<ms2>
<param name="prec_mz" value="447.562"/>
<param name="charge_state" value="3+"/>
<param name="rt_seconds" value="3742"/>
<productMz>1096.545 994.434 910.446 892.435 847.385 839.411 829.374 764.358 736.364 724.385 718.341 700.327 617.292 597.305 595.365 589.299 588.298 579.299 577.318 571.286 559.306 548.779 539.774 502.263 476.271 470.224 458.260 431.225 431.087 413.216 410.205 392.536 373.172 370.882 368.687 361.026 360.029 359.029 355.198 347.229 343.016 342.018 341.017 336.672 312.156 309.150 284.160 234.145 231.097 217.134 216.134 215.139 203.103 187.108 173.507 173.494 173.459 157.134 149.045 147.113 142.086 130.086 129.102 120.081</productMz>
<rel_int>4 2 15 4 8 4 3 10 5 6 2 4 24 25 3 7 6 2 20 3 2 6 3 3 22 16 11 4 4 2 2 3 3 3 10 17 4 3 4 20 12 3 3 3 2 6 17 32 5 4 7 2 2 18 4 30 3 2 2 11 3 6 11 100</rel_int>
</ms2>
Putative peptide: FPK[+58.0055]ADFTEISK
P(correct): 75%
Could also be: something else (confidence 25%)
Fragment matches:
imm F 120.081
y2 234.145
y10++ 597.305
b5 617.292
y4 476.271
y3 347.229
y5 577.318
int(PK[+58.0055]) 284.160
int(PK[+58.0055]AD) 470.224
y8 910.446
y4-H2O 458.260
y1-H2O 129.102
y1 147.113
b6 764.358
b7-H2O 847.385
y2-H2O 216.134
a5 589.299
y10-H2O++ 588.298
y1-NH3 130.086
y6 724.385
y9++ 548.779
b5++ 309.150
int(TE) 231.097
a6 736.364
y7 839.411
int(PK[+58.0055]A) 355.198
y9 1096.545
b3 431.225
y8-H2O 892.435
a2 217.134
b4 502.263
int(K[+58.0055]AD) 373.172
y9-H2O++ 539.774
b3-H2O 413.216
y5-H2O 559.306
int(TE-CO) 203.103
int(PK[+58.0055]ADFT) 718.341

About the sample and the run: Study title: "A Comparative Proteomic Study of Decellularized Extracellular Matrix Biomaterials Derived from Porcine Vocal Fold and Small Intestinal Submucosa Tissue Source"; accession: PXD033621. Organism: Sus scrofa. Experimental condition: material: vocal fold; treatment: native (not decellularized). The peptides result from digestion with trypsin. Instrument for these spectra: Orbitrap Fusion.